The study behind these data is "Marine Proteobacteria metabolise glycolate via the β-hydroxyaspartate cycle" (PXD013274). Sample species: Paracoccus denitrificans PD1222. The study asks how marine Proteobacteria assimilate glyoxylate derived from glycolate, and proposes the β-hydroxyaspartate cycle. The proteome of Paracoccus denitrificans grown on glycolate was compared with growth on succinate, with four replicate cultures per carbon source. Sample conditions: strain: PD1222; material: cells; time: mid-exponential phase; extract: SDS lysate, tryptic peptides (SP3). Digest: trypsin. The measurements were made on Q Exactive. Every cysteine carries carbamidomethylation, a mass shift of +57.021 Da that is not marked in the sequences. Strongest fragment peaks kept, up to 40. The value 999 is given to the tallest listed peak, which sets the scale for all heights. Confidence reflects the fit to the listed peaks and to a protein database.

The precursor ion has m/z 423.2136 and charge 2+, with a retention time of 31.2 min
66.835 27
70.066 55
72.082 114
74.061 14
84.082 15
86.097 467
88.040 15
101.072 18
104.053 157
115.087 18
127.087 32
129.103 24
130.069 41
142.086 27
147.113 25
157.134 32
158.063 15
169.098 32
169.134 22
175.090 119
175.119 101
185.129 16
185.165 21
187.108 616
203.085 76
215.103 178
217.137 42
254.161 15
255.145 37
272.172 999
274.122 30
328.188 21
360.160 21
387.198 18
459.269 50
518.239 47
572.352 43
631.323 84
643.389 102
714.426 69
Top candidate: DVIMDPR, 0.99
Chemical formula: C35H60N10O12S | Precursor error: +1.6 ppm | Explained intensity: 76% | Backbone bonds with an ion: 5 of 6 | Protein match: Allergen V5/Tpx-1 family protein (Pden_2580, A1B573) | Organism: Paracoccus denitrificans
Peak identities: y1 +R (175.119), y2 +P (272.172), y3 +D (387.198), y4 +M (518.239), y5 +I (631.323), b2 +DV (215.103), b3 +I (328.188), y2-H2O (254.161), y2-NH3 (255.145), a1 (88.040), a2 (187.108), internal-IMD (360.160), immonium P (70.066), immonium V (72.082), immonium L/I (86.097), immonium M (104.053)